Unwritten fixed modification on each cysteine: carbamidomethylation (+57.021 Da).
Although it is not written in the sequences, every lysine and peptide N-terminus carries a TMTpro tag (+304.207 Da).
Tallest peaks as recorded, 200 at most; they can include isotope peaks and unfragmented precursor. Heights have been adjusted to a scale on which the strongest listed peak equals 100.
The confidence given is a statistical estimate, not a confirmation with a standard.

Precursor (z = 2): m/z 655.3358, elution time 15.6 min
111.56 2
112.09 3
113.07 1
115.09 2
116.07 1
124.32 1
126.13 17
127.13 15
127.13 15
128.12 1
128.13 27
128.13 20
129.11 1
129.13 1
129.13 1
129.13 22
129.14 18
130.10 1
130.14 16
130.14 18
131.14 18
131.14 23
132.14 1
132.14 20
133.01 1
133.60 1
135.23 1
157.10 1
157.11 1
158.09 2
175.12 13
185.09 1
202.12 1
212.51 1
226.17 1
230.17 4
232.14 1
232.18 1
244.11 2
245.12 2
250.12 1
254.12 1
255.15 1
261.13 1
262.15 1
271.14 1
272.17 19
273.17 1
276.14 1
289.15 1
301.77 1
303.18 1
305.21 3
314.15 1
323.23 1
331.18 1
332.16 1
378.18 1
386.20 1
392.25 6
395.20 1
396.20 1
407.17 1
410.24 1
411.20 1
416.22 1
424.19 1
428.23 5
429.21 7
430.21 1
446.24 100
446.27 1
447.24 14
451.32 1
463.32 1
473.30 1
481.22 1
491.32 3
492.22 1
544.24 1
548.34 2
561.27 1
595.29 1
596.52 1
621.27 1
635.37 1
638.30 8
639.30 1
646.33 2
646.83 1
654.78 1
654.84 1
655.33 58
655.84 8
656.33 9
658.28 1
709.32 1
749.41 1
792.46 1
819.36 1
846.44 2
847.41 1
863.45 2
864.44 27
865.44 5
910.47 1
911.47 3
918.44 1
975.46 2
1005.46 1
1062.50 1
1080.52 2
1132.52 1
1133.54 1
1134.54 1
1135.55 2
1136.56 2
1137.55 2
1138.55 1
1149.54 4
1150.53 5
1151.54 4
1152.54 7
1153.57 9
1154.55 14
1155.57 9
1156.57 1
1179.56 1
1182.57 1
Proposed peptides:
#1 SVGSNDPSSR (0.99)
PTMs: only the fixed ones | Calculated monoisotopic mass: 1308.6594 Da | Precursor mass error: -1.8 ppm | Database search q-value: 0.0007 | Measured neutral mass: 1308.657 Da | Residues whose order the peaks leave open: P7-S8
Fragment matches: 112.09 (imm(R-17)), 126.13 (reporter), 127.13 (reporter), 127.13 (reporter), 128.12 (reporter), 128.13 (reporter), 128.13 (reporter), 129.11 (imm(R)), 129.13 (reporter), 129.13 (reporter), 129.13 (reporter), 129.14 (reporter), 130.14 (reporter), 130.14 (reporter), 131.14 (reporter), 131.14 (reporter), 132.14 (reporter), 132.14 (reporter), 157.10 (internal-VG), 157.11 (y1-18), 158.09 (y1-17), 175.12 (y1), 185.09 (internal-PS), 245.12 (y2-17), 262.15 (y2), 305.21 (tag ion), 332.16 (y3-17), 392.25 (b1), 428.23 (y4-18), 429.21 (y4-17), 430.21 (y4-17 iso1), 446.24 (y4), 447.24 (y4 iso1), 463.32 (a2), 473.30 (b2-18), 491.32 (b2), 544.24 (y5-17), 548.34 (b3), 561.27 (y5), 635.37 (b4), 646.33 (p-18^2+), 658.28 (y6-17), 749.41 (b5), 819.36 (y8), 846.44 (b6-18), 847.41 (b6-17), 864.44 (b6), 865.44 (b6 iso1), 918.44 (y9), 1135.55 (b9), 1136.56 (b9 iso1)

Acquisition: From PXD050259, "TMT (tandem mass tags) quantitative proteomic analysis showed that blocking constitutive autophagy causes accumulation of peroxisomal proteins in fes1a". The sample was taken from Arabidopsis thaliana. The sample was digested using trypsin. Instrument used: Q Exactive HF. Fragmentation used: HCD.